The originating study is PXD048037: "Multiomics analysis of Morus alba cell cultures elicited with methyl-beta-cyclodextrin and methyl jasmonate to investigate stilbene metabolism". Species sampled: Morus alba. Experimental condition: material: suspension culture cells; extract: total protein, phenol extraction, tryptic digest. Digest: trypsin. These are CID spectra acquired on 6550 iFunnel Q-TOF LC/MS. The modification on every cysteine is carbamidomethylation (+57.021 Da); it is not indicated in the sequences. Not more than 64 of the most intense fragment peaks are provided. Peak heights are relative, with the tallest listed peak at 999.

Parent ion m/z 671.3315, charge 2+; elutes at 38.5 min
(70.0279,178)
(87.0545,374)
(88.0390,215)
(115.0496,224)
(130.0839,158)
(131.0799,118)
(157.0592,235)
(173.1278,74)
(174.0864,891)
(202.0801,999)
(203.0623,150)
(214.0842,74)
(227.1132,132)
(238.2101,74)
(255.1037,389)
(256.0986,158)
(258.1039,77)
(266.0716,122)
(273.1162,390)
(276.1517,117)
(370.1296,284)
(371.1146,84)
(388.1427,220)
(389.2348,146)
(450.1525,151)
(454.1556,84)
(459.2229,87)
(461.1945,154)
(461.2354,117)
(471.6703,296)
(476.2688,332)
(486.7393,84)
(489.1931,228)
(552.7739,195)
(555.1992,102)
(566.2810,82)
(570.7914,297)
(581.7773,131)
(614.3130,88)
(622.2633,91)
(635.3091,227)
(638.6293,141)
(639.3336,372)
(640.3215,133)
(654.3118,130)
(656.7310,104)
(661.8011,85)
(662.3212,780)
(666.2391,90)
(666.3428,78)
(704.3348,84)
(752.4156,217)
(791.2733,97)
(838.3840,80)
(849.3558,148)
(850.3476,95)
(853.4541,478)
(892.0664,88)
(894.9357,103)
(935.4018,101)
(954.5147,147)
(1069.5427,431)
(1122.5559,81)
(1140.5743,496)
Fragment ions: 202.0801 is b2, 174.0864 is a2, 662.3212 is precursor-H2O^2+, 1140.5743 is y10, 853.4541 is y7, 1069.5427 is y9, 273.1162 is b3, 255.1037 is b3-H2O, 87.0545 is a1, 639.3336 is y5, 476.2688 is y4, 570.7914 is y10^2+, 370.1296 is b4-H2O, 489.1931 is b5, 388.1427 is b4, 752.4156 is y6, 88.0390 is immonium D, 130.0839 is y1-NH3, 461.1945 is a5, 849.3558 is b8-NH3, 954.5147 is y8, 389.2348 is y3, 276.1517 is y2, 935.4018 is b9-H2O, 614.3130 is y11^2+, 371.1146 is b4-NH3, 1122.5559 is y10-H2O
Putative peptide: NSADTTIYSIEK
Match confidence: very strong
Alternatives: nothing close
Monoisotopic mass: 1340.6460 Da | Matched intensity: 65% | Backbone bonds with an ion: 10 of 11 | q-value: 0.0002 | Order taken from the database: E11-K12